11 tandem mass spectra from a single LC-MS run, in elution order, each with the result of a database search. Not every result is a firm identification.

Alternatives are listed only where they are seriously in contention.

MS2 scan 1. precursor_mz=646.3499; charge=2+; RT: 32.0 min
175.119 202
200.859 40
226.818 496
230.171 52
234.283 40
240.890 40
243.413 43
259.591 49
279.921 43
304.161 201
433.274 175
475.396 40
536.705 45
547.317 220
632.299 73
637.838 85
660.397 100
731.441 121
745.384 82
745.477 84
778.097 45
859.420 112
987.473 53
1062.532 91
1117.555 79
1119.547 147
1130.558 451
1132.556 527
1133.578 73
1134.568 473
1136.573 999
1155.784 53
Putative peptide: [+304.2071]-QNLAQQ[+0.9840]ER, probability 75%; [+304.2071]-QNLAQ[+0.9840]QER, probability 25%
The fragments leave the site open.
What each peak is for the first candidate: 175.119 y1, 304.161 y2, 433.274 b1, 547.317 b2, 632.299 y5, 637.838 prec-NH3++, 660.397 b3, 731.441 b4, 745.384 y6, 859.420 y7

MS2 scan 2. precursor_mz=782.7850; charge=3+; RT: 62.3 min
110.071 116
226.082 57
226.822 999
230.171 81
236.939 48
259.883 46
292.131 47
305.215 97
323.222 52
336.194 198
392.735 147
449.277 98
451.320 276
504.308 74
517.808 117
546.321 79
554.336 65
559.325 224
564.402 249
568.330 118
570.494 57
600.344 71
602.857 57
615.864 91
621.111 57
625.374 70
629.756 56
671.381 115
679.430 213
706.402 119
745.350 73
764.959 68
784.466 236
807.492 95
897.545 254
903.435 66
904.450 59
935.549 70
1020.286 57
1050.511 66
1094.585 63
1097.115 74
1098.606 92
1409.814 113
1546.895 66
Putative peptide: [+304.2071]-TGHALLHTLYQQN[+0.9840]LK[+304.2071], probability 98%
Modifications: a TMTpro tag on the N-terminus, deamidation on N13 and a TMTpro tag on K15 | Explained intensity: 55% | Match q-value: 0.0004
What each peak is: 110.071 H immonium, 292.131 internal YQ, 305.215 cleaved tag, 336.194 b4++, 392.735 b5++, 449.277 b6++, 451.320 y1, 517.808 b7++, 559.325 b8-H2O++, 564.402 y2, 568.330 b8++, 600.344 b3, 615.864 b9-H2O++, 671.381 b4, 679.430 y3, 706.402 b10++, 784.466 b5, 807.492 y4, 897.545 b6, 935.549 y5, 1098.606 y6

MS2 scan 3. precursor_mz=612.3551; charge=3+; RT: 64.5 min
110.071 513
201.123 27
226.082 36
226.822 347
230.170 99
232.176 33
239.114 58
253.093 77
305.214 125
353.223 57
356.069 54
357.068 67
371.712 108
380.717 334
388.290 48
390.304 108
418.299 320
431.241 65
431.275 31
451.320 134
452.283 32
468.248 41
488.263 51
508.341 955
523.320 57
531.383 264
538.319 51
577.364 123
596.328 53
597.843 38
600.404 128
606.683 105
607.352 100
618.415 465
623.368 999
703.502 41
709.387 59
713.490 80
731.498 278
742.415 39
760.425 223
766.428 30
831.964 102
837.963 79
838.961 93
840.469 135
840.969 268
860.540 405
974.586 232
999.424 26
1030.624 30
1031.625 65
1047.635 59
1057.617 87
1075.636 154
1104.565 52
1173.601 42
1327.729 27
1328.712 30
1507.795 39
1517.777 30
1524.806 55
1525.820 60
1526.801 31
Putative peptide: [+304.2071]-LLSLENTHN[+0.9840]GK[+304.2071], probability 99%
Modifications: a TMTpro tag on the N-terminus, deamidation on N9 and a TMTpro tag on K11 | Explained intensity: 73% | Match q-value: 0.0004
What each peak is: 110.071 H immonium, 201.123 internal LS, 239.114 internal TH, 253.093 internal HN[+0.9840], 305.214 cleaved tag, 380.717 y4++, 390.304 a1, 418.299 b1, 431.241 y5++, 451.320 y1, 488.263 y6++, 508.341 y2, 531.383 b2, 597.843 b8-H2O++, 600.404 b3-H2O, 606.683 prec-NH3+++, 618.415 b3, 623.368 y3, 703.502 a4, 709.387 y10++, 713.490 b4-H2O, 731.498 b4, 742.415 y4-H2O, 760.425 y4, 860.540 b5, 974.586 b6, 1047.635 a7, 1057.617 b7-H2O, 1075.636 b7, 1104.565 y7, 1327.729 b9

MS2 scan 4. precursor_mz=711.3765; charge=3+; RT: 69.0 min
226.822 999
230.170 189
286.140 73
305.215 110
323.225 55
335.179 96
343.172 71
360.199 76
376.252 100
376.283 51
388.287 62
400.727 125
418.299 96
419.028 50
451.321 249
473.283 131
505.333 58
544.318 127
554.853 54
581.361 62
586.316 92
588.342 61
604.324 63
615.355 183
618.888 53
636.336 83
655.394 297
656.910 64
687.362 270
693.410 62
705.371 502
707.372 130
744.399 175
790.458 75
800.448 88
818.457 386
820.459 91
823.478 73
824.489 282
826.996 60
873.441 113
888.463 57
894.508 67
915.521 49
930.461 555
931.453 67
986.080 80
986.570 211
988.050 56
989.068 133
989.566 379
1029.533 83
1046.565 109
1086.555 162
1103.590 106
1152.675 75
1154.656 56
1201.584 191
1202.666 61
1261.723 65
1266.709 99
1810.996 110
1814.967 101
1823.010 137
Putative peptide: [+304.2071]-D[-18.0106]TTTIIDGVGEEAAIQGR, probability 30%; [+304.2071]-DTT[-18.0106]TIIDGVGEEAAIQGR, probability 30%; [+304.2071]-DT[-18.0106]TTIIDGVGEEAAIQGR, probability 30%
The fragments leave the site open.
What each peak is for the first candidate: 286.140 internal IDG, 305.215 cleaved tag, 343.172 y3-NH3, 360.199 y3, 473.283 y4, 544.318 y5, 586.316 b3-H2O, 604.324 b3, 615.355 y6, 687.362 b4-H2O, 705.371 b4, 744.399 y7, 790.458 a5, 800.448 b5-H2O, 818.457 b5, 873.441 y8, 930.461 y9, 1029.533 y10, 1046.565 b7, 1086.555 y11, 1103.590 b8, 1201.584 y12, 1202.666 b9

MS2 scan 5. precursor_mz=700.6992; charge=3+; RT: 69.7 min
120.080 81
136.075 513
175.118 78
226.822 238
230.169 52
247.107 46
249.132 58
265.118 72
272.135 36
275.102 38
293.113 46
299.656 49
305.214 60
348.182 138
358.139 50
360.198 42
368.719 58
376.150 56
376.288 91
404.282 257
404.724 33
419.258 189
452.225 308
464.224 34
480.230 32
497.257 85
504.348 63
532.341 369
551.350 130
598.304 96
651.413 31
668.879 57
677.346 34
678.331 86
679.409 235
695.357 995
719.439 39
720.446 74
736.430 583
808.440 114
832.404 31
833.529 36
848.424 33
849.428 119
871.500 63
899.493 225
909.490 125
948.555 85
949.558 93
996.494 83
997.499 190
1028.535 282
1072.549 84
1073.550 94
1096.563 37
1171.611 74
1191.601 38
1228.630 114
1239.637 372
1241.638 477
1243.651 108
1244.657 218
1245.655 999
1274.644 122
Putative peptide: [+304.2071]-NIFGYQ[+0.9840]YTIPTHQGR, probability 99%
Modifications: a TMTpro tag on the N-terminus and deamidation on Q6 | Explained intensity: 53% | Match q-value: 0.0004
What each peak is: 120.080 F immonium, 136.075 Y immonium, 175.118 y1, 247.107 internal YT-H2O, 249.132 y4++, 265.118 internal YT, 293.113 internal YQ[+0.9840], 299.656 y5++, 305.214 cleaved tag, 348.182 y6++, 360.198 y3, 404.724 y7++, 419.258 b1, 464.224 internal PTHQ, 480.230 y4-NH3, 497.257 y4, 504.348 a2, 532.341 b2, 598.304 y5, 651.413 a3, 677.346 y6-H2O, 678.331 y6-NH3, 679.409 b3, 695.357 y6, 736.430 b4, 808.440 y7, 871.500 a5, 899.493 b5, 909.490 y8, 1028.535 b6, 1072.549 y9, 1073.550 y9 isotope, 1191.601 b7, 1274.644 b8-H2O

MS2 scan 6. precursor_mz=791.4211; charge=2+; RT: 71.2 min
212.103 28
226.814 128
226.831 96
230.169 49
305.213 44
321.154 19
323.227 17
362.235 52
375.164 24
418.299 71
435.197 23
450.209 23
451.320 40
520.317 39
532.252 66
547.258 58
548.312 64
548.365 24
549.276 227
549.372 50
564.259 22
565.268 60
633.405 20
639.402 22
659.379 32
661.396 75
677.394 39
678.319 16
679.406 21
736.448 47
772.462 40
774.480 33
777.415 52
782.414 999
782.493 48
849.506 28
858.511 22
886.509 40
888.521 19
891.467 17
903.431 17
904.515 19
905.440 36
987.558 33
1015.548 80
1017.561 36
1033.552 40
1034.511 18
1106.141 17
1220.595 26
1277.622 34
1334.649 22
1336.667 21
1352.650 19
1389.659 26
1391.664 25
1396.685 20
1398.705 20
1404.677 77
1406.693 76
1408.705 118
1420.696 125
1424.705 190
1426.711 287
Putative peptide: unidentified

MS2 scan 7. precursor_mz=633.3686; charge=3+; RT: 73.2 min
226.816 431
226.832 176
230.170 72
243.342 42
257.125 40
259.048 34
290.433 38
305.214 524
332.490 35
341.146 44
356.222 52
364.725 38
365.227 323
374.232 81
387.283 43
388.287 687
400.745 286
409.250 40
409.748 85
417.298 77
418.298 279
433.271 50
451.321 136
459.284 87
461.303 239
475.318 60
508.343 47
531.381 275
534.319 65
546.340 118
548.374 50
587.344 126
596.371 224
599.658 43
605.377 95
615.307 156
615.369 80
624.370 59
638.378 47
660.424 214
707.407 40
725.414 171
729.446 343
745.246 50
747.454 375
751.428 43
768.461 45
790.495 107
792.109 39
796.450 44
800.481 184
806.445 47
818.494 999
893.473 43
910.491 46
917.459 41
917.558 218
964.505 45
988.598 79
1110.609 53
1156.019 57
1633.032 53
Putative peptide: [+304.2071]-LIESAVANAE[-18.0106]YK[+304.2071], probability 40%
What each peak is: 257.125 internal ANA, 305.214 cleaved tag, 418.298 b1, 451.321 y1, 531.381 b2, 596.371 y2-H2O, 660.424 b3, 707.407 y3-H2O, 725.414 y3, 729.446 b4-H2O, 747.454 b4, 790.495 a5, 796.450 y4, 800.481 b5-H2O, 818.494 b5, 893.473 y5-NH3, 910.491 y5, 917.558 b6, 964.505 y6-NH3, 988.598 b7

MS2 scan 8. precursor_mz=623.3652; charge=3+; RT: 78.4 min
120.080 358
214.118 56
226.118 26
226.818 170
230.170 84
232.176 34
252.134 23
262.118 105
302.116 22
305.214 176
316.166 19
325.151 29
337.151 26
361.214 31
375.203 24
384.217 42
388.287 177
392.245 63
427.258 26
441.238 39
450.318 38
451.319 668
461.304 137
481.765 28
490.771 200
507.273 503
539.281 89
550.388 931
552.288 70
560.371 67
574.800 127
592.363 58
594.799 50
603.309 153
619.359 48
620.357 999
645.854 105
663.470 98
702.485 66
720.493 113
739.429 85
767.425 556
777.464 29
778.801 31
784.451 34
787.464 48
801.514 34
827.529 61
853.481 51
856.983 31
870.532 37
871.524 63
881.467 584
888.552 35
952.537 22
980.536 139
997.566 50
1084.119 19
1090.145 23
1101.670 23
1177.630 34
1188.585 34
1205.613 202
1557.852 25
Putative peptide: [+304.2071]-SDLFNVN[-17.0265]AGIVK[+304.2071], probability 75%
What each peak is: 120.080 F immonium, 214.118 internal NV, 262.118 internal FN, 305.214 cleaved tag, 325.151 internal VN[-17.0265]AG, 375.203 internal LFN, 392.245 b1, 451.319 y1, 507.273 b2, 550.388 y2, 592.363 a3, 620.357 b3, 663.470 y3, 702.485 y4-H2O, 720.493 y4, 739.429 a4, 767.425 b4, 871.524 y6-NH3, 881.467 b5, 888.552 y6, 952.537 a6, 980.536 b6, 1188.585 b9-NH3, 1205.613 b9

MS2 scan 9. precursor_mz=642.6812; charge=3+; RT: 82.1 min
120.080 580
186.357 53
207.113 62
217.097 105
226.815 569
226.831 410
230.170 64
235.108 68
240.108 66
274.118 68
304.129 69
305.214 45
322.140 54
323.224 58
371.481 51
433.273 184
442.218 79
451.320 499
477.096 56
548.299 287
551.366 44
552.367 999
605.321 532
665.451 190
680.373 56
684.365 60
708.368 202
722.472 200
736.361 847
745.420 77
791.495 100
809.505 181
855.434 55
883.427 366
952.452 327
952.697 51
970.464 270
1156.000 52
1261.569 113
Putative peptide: [+304.2071]-QN[+0.9840]GMFSFSGLTK[+304.2071], probability 99%
Modifications: a TMTpro tag on the N-terminus, deamidation on N2 and a TMTpro tag on K12 | Explained intensity: 76% | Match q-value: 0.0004
What each peak is: 120.080 F immonium, 207.113 internal FS-CO, 217.097 internal FS-H2O, 235.108 internal FS, 304.129 internal SFS-H2O, 305.214 cleaved tag, 322.140 internal SFS, 433.273 b1, 451.320 y1, 548.299 b2, 552.367 y2, 605.321 b3, 665.451 y3, 708.368 a4, 722.472 y4, 736.361 b4, 791.495 y5-H2O, 809.505 y5, 855.434 a5, 883.427 b5, 952.452 b6-H2O, 970.464 b6

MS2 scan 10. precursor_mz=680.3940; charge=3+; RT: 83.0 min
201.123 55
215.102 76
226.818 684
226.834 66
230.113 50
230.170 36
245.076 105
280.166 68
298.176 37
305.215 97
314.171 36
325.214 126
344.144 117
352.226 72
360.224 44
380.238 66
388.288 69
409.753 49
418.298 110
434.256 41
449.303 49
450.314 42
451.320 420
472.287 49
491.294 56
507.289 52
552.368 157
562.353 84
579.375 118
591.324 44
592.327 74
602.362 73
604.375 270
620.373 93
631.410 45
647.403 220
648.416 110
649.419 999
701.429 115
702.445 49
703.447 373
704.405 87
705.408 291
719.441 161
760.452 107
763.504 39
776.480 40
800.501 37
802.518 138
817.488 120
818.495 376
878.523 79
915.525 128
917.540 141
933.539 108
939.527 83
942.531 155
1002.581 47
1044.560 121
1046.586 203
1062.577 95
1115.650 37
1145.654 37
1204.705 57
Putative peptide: [+304.2071]-W[+15.9949]LVVDEVTQPTK[+304.2071], probability 50%
What each peak is: 201.123 internal VT, 215.102 internal VD, 230.113 internal TQ, 245.076 internal DE, 305.215 cleaved tag, 314.171 internal VVD, 325.214 y3++, 344.144 internal VDE, 380.238 y4-H2O++, 451.320 y1, 507.289 b1, 552.368 y2, 602.362 b2-H2O, 620.373 b2, 631.410 y3-H2O, 649.419 y3, 701.429 b3-H2O, 719.441 b3, 760.452 y4-NH3, 800.501 b4-H2O, 878.523 y5, 915.525 b5-H2O, 933.539 b5, 1044.560 b6-H2O, 1062.577 b6

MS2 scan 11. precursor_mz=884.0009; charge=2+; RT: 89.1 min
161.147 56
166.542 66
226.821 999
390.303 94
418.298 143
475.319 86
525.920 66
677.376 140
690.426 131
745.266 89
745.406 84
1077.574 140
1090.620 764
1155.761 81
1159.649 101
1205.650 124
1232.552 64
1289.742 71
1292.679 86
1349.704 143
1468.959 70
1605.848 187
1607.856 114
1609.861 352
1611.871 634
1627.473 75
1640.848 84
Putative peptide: [+304.2071]-LGSN[+0.9840]SLAELVVFGR, probability 90%
Modifications: a TMTpro tag on the N-terminus and deamidation on N4 | Explained intensity: 37% | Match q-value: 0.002
What each peak is: 390.303 a1, 418.298 b1, 475.319 b2, 677.376 b4, 690.426 y6, 1077.574 b8, 1090.620 y10, 1205.650 y11, 1292.679 y12, 1349.704 y13

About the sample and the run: Protease used: trypsin. These spectra were measured on Orbitrap Fusion Lumos.